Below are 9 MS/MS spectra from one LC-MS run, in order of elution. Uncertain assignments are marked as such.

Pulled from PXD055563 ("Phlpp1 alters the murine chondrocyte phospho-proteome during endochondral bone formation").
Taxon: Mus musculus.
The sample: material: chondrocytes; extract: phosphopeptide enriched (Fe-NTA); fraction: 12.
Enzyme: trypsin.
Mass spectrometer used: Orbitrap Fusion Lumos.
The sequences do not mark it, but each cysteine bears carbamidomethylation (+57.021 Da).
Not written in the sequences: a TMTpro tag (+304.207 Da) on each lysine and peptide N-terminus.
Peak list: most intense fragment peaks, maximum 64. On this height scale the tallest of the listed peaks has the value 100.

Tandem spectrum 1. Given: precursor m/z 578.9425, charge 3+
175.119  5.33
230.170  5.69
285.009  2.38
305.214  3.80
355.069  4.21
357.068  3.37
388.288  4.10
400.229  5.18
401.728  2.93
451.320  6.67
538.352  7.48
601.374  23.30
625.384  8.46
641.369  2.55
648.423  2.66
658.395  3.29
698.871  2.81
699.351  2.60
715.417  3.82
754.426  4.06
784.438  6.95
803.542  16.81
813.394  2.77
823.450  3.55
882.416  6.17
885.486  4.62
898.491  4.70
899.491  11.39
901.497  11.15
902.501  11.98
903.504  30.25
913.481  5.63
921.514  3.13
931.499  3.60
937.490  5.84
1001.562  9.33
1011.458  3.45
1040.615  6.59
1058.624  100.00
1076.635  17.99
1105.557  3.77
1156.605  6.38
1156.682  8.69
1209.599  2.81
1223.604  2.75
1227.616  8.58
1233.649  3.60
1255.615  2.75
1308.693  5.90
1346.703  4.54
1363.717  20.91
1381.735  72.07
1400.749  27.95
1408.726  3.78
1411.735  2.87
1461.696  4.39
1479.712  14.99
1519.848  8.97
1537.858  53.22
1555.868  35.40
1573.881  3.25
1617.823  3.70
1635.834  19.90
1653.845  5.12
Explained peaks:
mz,ion
451.320,y(1)+
538.352,y(2)+
625.384,y(3)+
754.426,y(4)+
699.351,b(3)+
813.394,b(5)+
823.450,y(5)-H3PO4+
937.490,y(7)-H3PO4+
601.374,b(3)-H3PO4+
658.395,b(4)-H3PO4+
715.417,b(5)-H3PO4+
882.416,b(6)-H3PO4+
1011.458,b(7)-H3PO4+
305.214,whole tag
Candidate: RGT(+79.97)GGS(+79.97)ESSK with an M+1 precursor - 0.90
Modified residues: phosphorylation on T3 and phosphorylation on S6
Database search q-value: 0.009
Measured neutral mass: 1733.806 Da (M+1 peak)

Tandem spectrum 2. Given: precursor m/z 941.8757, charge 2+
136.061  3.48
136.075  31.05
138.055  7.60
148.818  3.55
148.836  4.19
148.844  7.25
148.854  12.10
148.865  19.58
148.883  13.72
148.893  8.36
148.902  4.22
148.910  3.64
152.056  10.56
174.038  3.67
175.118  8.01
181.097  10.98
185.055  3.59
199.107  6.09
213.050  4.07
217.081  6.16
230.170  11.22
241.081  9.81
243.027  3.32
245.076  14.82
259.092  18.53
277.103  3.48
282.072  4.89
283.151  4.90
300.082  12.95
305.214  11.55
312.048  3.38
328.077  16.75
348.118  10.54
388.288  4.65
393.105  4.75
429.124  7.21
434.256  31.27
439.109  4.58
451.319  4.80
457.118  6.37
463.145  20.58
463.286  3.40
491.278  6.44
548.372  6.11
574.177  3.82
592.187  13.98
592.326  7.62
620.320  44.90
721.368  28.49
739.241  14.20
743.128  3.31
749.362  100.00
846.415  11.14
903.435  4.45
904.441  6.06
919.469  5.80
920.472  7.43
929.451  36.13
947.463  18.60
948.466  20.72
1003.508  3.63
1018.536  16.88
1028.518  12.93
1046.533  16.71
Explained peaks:
mz,ion
277.103,y(2)+
434.256,b(1)+
491.278,b(2)+
620.320,b(3)+
749.362,b(4)+
846.415,b(5)+
947.463,b(6)+
1046.533,b(7)+
259.092,y(2)-H2O+
739.241,y(6)-H3PO4+
929.451,b(6)-H2O+
1028.518,b(7)-H2O+
463.286,a(2)+
592.326,a(3)+
721.368,a(4)+
919.469,a(6)+
1018.536,a(7)+
181.097,internal PT-H2O
199.107,internal PT
217.081,internal DE-CO
245.076,internal DE
136.075,imm. Y
305.214,whole tag
948.466,b(6)+ isotope
Candidate: EGEEPTVYS(+79.97)DDEE - 0.98
Modified residues: phosphorylation on S9
Source protein: Membrane-associated progesterone receptor component 1 (Pgrmc1, O55022)
Residues: 173-185
Measured neutral mass: 1881.737 Da

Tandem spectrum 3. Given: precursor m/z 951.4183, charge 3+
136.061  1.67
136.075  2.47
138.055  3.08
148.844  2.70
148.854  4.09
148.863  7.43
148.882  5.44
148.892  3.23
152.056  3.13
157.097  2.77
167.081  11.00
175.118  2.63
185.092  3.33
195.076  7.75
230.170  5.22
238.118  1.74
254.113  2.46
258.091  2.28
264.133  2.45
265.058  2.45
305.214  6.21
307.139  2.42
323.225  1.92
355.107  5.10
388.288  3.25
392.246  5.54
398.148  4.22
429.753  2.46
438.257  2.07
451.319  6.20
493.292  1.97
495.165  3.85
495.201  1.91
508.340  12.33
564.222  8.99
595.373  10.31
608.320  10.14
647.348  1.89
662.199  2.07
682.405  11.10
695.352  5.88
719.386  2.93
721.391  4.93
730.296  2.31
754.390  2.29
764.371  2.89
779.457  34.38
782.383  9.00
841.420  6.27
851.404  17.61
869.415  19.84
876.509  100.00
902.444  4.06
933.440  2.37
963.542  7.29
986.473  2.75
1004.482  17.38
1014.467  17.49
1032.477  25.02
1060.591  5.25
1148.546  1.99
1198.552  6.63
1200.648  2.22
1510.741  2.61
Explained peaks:
mz,ion
451.319,y(1)+
508.340,y(2)+
595.373,y(3)+
682.405,y(4)+
779.457,y(5)+
876.509,y(6)+
963.542,y(7)+
1060.591,y(8)+
392.246,b(1)+
493.292,b(2)+
608.320,b(3)+
695.352,b(4)+
782.383,b(5)+
869.415,b(6)+
1032.477,b(7)+
429.753,y(6)-H2O++
1200.648,y(10)-H3PO4+
764.371,b(5)-H2O+
851.404,b(6)-H2O+
1014.467,b(7)-H2O+
1198.552,b(9)-H3PO4+
754.390,a(5)+
841.420,a(6)+
1004.482,a(7)+
157.097,internal PS-CO
167.081,internal PS-H2O
185.092,internal PS
258.091,internal PC
265.058,internal PS(+79.97)
136.075,imm. Y
305.214,whole tag
Candidate: STDSSSYPS(+79.97)PCAS(+79.97)PSPPSSGK with an M+1 precursor - 0.99
Modified residues: phosphorylation on S9 and phosphorylation on S13
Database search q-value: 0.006
Source protein: 3'-5' RNA helicase YTHDC2 (Ythdc2, B2RR83)
Residues: 1270-1290
Measured neutral mass: 2851.233 Da (M+1 peak)

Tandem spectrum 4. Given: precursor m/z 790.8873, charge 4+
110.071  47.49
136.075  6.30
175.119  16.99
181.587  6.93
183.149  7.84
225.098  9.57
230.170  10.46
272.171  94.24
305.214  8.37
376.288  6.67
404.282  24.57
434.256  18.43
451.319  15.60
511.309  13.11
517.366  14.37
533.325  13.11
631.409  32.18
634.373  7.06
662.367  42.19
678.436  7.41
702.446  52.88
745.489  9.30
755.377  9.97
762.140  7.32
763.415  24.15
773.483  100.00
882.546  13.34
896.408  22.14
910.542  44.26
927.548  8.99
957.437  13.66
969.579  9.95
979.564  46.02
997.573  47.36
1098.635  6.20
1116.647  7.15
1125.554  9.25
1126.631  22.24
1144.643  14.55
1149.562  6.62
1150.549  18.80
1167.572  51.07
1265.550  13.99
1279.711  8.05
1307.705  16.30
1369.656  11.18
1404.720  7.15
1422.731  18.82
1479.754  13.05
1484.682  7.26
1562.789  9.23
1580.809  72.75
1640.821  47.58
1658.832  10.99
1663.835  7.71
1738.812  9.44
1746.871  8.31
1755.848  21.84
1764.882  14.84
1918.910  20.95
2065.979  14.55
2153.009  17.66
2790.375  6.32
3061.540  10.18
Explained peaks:
mz,ion
175.119,y(1)+
272.171,y(2)+
1265.550,y(10)+
1738.812,y(15)+
404.282,b(1)+
517.366,b(2)+
631.409,b(3)+
702.446,b(4)+
773.483,b(5)+
910.542,b(6)+
997.573,b(7)+
1144.643,b(8)+
1307.705,b(9)+
1422.731,b(10)+
1479.754,b(11)+
1580.809,b(12)+
511.309,y(4)-H2O+
755.377,y(6)-H2O+
957.437,y(8)-H3PO4+
1167.572,y(10)-H3PO4+
1640.821,y(15)-H3PO4+
1755.848,y(16)-H3PO4+
1918.910,y(17)-H3PO4+
2065.979,y(18)-H3PO4+
2153.009,y(19)-H3PO4+
979.564,b(7)-H2O+
1126.631,b(8)-H2O+
1404.720,b(10)-H2O+
1562.789,b(12)-H2O+
1663.835,b(13)-H2O+
1764.882,b(14)-H2O+
376.288,a(1)+
745.489,a(5)+
882.546,a(6)+
969.579,a(7)+
1116.647,a(8)+
1279.711,a(9)+
225.098,internal HS
110.071,imm. H
136.075,imm. Y
305.214,whole tag
Candidate: VINAAHSFYN(+0.98)GTTTLPIS(+79.97)DEDRTPR - 0.90
Modified residues: deamidation on N10 and phosphorylation on S18
Source protein: GMP synthase [glutamine-hydrolyzing] (Gmps, Q3THK7)
Residues: 296-320
Measured neutral mass: 3159.520 Da

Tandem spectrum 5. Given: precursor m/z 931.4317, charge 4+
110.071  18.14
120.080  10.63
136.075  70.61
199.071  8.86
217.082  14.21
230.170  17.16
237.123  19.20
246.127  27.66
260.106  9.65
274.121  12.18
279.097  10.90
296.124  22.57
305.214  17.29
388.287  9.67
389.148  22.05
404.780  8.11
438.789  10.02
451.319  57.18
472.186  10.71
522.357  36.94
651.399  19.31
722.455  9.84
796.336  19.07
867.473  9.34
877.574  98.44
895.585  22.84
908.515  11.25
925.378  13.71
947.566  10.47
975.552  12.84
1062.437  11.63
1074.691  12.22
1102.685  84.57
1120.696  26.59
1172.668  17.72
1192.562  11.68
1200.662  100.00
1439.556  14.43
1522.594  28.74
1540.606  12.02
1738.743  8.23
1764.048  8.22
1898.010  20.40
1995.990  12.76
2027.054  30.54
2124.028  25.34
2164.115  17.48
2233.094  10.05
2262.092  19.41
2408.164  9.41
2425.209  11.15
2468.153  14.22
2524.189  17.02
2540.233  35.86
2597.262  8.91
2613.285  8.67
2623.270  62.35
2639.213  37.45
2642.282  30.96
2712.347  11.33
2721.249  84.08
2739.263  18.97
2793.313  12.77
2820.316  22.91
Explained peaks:
mz,ion
296.124,y(2)+
404.780,b(2)++
975.552,b(3)+
1200.662,b(5)+
1995.990,b(12)+
2262.092,b(14)+
2524.189,b(16)+
2639.213,b(17)+
279.097,y(2)-NH3+
877.574,b(3)-H3PO4+
1102.685,b(5)-H3PO4+
1898.010,b(12)-H3PO4+
2027.054,b(13)-H3PO4+
2164.115,b(14)-H3PO4+
2642.282,b(18)-H3PO4+
1172.668,a(5)+
199.071,internal DT-H2O
217.082,internal DT
246.127,internal CL-CO
260.106,internal VC
274.121,internal CL
389.148,internal CLD
110.071,imm. H
120.080,imm. F
136.075,imm. Y
305.214,whole tag
Candidate: AKS(+79.97)PQPPVEEEDEHFDDTVVCLDTYN - 0.90
Modified residues: phosphorylation on S3
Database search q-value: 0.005
Source protein: Heterogeneous nuclear ribonucleoprotein U (Hnrnpu, Q8VEK3)
Residues: 245-270
Measured neutral mass: 3721.698 Da

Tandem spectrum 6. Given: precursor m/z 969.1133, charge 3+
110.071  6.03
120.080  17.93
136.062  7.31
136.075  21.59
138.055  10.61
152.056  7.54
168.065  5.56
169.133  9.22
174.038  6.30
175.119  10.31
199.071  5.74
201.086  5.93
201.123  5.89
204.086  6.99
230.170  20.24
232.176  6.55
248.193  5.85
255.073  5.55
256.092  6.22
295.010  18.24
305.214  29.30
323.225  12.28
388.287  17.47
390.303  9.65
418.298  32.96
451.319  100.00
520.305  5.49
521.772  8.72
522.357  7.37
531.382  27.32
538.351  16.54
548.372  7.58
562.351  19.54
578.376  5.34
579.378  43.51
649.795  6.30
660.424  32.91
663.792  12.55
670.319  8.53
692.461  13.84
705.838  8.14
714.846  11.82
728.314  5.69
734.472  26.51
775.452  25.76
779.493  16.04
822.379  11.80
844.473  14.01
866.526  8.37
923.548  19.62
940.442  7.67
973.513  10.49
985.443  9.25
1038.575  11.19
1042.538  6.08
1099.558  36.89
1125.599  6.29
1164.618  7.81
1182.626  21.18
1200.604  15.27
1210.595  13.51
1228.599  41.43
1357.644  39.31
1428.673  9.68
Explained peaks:
mz,ion
451.319,y(1)+
579.378,y(2)+
692.461,y(3)+
779.493,y(4)+
866.526,y(5)+
923.548,y(6)+
1038.575,y(7)+
418.298,b(1)+
531.382,b(2)+
660.424,b(3)+
775.452,b(4)+
562.351,y(2)-NH3+
1164.618,y(9)-H3PO4+
844.473,b(5)-H3PO4+
973.513,b(6)-H3PO4+
390.303,a(1)+
305.214,whole tag
Candidate: LLEDS(+79.97)ESGEEAVGS(+79.97)N(+0.98)GSSLQK - 0.90
Modified residues: phosphorylation on S5, phosphorylation on S14 and deamidation on N15
Measured neutral mass: 2904.318 Da

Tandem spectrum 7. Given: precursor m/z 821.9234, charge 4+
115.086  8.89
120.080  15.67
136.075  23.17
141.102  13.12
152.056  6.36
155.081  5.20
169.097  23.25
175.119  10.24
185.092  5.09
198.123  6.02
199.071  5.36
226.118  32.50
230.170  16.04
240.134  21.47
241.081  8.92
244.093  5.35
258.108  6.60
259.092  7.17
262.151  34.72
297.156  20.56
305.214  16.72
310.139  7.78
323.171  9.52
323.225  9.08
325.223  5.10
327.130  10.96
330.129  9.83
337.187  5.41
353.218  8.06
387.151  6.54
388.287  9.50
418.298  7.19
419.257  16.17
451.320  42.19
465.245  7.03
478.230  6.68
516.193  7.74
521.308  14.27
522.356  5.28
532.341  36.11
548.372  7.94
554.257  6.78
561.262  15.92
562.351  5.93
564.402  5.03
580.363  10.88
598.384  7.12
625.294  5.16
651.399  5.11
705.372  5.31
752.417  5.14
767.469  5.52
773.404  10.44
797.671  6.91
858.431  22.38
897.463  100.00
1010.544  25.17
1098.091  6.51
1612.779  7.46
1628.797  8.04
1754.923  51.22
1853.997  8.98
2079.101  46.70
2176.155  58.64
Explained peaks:
mz,ion
175.119,y(1)+
262.151,y(2)+
561.262,y(5)+
858.431,y(8)+
419.257,b(1)+
532.341,b(2)+
897.463,b(5)+
1010.544,b(6)+
323.171,internal PPQ
387.151,internal PSDS
521.308,internal PQVPV
136.075,imm. Y
305.214,whole tag
Candidate: NIYSDIPPQVPVRPISY(+79.97)TPSIPSDSR with an M+2 precursor - 0.75; NIYSDIPPQVPVRPISYT(+79.97)PSIPSDSR with an M+2 precursor - 0.10
Too few site-determining ions to place the modification firmly.
Source protein: FAT atypical cadherin 1 (Fat1, A0A1L1SQU7)
Residues: 4265-4290
Measured neutral mass: 3283.664 Da (M+2 peak)

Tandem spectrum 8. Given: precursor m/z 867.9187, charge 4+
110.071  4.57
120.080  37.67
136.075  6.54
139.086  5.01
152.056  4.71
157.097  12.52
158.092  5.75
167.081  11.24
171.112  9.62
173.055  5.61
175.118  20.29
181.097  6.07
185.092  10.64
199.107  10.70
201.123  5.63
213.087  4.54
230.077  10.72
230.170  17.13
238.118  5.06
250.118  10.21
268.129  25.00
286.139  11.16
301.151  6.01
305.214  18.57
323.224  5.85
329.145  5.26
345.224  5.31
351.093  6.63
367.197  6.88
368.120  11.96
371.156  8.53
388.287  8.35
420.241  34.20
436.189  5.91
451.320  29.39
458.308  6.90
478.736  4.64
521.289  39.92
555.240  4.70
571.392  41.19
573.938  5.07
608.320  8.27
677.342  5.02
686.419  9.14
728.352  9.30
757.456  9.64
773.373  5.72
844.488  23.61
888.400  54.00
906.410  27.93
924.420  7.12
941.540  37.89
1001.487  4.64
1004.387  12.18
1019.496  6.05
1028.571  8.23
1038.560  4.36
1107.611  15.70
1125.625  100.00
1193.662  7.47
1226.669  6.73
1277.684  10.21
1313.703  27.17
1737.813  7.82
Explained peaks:
mz,ion
175.118,y(1)+
345.224,y(3)+
458.308,y(4)+
571.392,y(5)+
686.419,y(6)+
757.456,y(7)+
844.488,y(8)+
941.540,y(9)+
1028.571,y(10)+
1125.625,y(11)+
1226.669,y(12)+
1313.703,y(13)+
420.241,b(1)+
521.289,b(2)+
608.320,b(3)+
1004.387,b(6)+
158.092,y(1)-NH3+
1107.611,y(11)-H2O+
677.342,b(4)-H3PO4+
906.410,b(6)-H3PO4+
1019.496,b(7)-H3PO4+
157.097,internal GV
167.081,internal PS-H2O
171.112,internal LG
181.097,internal PT-H2O
185.092,internal PS
199.107,internal PT
201.123,internal TV
230.077,internal ND
268.129,internal GVE-H2O
286.139,internal GVE
371.156,internal PSAD
555.240,internal PSPSAD
305.214,whole tag
Candidate: DTSS(+79.97)NDINGGVEPTPSTVSTPSPSADLLGLR - 0.95; DTS(+79.97)SNDINGGVEPTPSTVSTPSPSADLLGLR - 0.05
Too few site-determining ions to place the modification firmly.
Modified residues: phosphorylation on S4
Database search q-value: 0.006
Source protein: AP-2 complex subunit alpha-1 (Ap2a1, P17426)
Residues: 634-664
Measured neutral mass: 3467.646 Da

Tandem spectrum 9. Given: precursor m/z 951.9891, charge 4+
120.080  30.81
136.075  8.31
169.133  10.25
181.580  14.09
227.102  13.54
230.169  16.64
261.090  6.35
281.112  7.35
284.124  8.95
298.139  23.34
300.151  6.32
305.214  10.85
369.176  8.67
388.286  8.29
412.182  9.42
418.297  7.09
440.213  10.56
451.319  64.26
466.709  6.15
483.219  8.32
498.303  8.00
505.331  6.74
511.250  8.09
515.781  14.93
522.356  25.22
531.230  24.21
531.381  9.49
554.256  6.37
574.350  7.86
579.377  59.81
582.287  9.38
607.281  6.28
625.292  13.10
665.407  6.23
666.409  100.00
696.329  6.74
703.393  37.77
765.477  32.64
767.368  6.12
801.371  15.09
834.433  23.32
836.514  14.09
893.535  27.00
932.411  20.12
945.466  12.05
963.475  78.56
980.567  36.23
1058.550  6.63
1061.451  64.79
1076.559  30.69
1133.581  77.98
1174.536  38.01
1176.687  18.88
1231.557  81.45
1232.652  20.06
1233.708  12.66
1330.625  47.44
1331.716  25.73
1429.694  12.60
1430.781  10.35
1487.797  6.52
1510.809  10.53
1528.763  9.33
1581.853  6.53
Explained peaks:
mz,ion
451.319,y(1)+
522.356,y(2)+
579.377,y(3)+
666.409,y(4)+
765.477,y(5)+
836.514,y(6)+
893.535,y(7)+
980.567,y(8)+
1176.687,y(10)+
1233.708,y(11)+
1510.809,y(14)+
1581.853,y(15)+
505.331,b(2)+
801.371,b(4)+
932.411,b(5)+
1061.451,b(6)+
1174.536,b(7)+
1231.557,b(8)+
1330.625,b(9)+
1429.694,b(10)+
1528.763,b(11)+
574.350,b(3)-H3PO4+
703.393,b(4)-H3PO4+
834.433,b(5)-H3PO4+
963.475,b(6)-H3PO4+
1076.559,b(7)-H3PO4+
1133.581,b(8)-H3PO4+
1232.652,b(9)-H3PO4+
1331.716,b(10)-H3PO4+
1430.781,b(11)-H3PO4+
1487.797,b(12)-H3PO4+
227.102,internal PE
261.090,internal EM
284.124,internal GPE
298.139,internal PEA
369.176,internal PEAA
440.213,internal PEAAA
511.250,internal PEAAAA
136.075,imm. Y
305.214,whole tag
Candidate: SLS(+79.97)EMELGVVVGGPEAAAAAAGGYGPVSGAVSGAK - 0.90
Modified residues: phosphorylation on S3
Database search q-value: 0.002
Source protein: Serum response factor (Srf, Q9JM73)
Residues: 97-131
Measured neutral mass: 3803.927 Da